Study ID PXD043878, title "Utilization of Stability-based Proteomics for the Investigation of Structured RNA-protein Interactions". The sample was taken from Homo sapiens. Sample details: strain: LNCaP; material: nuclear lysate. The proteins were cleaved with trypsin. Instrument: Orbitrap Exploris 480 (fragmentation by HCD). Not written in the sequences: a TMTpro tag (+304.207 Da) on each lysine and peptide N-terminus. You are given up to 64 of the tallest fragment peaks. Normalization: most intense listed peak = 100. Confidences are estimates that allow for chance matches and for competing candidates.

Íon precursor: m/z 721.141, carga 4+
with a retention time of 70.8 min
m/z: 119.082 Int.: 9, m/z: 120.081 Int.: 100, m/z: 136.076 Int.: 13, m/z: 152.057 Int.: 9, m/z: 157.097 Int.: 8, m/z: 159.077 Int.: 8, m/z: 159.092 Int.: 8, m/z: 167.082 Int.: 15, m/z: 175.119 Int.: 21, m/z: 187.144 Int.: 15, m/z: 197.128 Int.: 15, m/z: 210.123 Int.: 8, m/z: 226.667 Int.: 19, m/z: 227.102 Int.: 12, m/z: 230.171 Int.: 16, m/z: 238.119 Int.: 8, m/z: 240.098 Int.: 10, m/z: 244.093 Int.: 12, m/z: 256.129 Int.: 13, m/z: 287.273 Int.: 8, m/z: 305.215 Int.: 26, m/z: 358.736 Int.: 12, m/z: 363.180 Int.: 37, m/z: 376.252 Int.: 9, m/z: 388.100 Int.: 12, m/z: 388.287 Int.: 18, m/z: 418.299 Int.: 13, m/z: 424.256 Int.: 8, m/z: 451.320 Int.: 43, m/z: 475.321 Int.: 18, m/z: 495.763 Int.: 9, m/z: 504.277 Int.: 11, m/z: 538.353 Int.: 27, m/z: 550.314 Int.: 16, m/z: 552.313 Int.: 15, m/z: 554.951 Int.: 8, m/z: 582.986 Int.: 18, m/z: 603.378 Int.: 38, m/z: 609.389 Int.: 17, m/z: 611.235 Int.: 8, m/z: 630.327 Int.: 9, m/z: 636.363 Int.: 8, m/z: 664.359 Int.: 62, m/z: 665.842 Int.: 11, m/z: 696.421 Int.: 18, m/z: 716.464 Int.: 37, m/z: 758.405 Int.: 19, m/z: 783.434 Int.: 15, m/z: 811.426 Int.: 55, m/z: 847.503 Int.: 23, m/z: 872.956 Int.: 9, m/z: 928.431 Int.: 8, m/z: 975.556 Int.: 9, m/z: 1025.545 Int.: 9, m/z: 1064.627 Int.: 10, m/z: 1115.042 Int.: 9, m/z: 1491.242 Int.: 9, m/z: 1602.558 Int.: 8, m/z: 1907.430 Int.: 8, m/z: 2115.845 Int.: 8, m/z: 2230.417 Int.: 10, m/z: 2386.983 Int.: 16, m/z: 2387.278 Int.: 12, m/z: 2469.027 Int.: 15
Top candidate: STGNFLTLTQAIDKFSADGMR
Estimated confidence: fairly confident
PTMs: only the fixed ones | Intensity explained: 35% | Bond coverage: 7 of 20 | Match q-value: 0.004 | Organism: Homo sapiens | Observed mass: 2880.535 Da | Order taken from the database: S1-G3, L6-T7, L8-I12, D13-D18, G19-M20
Peak labels: y1 +R (175.119); y3 +GM (363.180); y9^2+ (665.842); b3 +STG (550.314); b4 +N (664.359); b5 +F (811.426); b7 +LT (1025.545); b17-NH3 (2387.278); a4 (636.363); a5 (783.434); int(ADG) (244.093); F immonium (120.081); cleaved tag (305.215)